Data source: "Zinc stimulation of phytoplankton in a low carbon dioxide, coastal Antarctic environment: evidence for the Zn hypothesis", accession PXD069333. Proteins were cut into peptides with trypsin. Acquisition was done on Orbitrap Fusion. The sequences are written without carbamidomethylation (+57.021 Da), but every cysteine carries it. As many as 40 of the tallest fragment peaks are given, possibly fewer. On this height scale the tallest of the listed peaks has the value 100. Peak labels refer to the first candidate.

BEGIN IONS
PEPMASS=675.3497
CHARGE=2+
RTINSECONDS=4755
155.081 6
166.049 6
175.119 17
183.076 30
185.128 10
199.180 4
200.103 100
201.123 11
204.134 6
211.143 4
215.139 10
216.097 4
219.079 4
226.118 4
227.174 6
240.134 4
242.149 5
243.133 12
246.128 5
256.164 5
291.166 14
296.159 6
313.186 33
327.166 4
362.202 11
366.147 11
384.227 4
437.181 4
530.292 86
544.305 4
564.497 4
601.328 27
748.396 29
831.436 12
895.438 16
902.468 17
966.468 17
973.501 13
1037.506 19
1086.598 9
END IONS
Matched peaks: 200.103 b2, 530.292 y6, 313.186 b3, 183.076 b2-NH3, 748.396 y8, 601.328 y7, 1037.506 y11, 966.468 y10, 902.468 y10-CH4SO, 895.438 y9, 291.166 y3, 973.501 y11-CH4SO, 831.436 y9-CH4SO, 366.147 internal AM[+15.9949]F, 362.202 y4, 185.128 internal LA, 1086.598 y12-CH4SO, 296.159 b3-NH3, 204.134 y2, 256.164 internal LAA, 242.149 internal QL, 240.134 internal APA, 327.166 internal PAAS, 437.181 internal AAM[+15.9949]F, 384.227 b4, 219.079 internal AM[+15.9949], 216.097 internal ASG
Leading candidate: AQLAAM[+15.9949]FAPAASGK [99%]
Mods: oxidation on M6 | Chemical formula: C59H96N16O18S | Theoretical neutral mass: 1348.6809 Da | Precursor error: +2.9 ppm | Explained intensity: 84% | Neutral mass: 1348.685 Da